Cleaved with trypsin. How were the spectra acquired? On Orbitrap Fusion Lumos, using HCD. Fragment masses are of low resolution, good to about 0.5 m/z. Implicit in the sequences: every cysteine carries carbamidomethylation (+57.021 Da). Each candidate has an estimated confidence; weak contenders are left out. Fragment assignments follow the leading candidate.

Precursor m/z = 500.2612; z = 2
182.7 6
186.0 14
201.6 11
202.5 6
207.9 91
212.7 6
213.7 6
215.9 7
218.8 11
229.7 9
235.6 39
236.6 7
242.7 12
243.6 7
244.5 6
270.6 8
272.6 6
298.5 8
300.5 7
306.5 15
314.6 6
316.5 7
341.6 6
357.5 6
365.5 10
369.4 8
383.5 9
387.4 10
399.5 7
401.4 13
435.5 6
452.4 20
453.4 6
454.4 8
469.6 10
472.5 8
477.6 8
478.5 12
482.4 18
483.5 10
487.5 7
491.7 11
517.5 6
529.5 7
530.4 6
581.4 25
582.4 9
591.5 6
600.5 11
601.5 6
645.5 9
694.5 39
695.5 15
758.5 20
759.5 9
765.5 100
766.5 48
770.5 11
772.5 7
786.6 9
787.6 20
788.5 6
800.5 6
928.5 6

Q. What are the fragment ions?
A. 235.6: b2 | 306.5: b3 | 365.5: y3 | 383.5: y7++ | 401.4: b4-H2O | 435.5: y4-NH3 | 452.4: y4 | 453.4: y4 isotope | 491.7: precursor-H2O++ | 581.4: y5 | 582.4: y5 isotope | 694.5: y6 | 695.5: y6 isotope | 765.5: y7 | 766.5: y7 isotope | 928.5: y8

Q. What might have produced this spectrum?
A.
1) AYALESFAK (99%)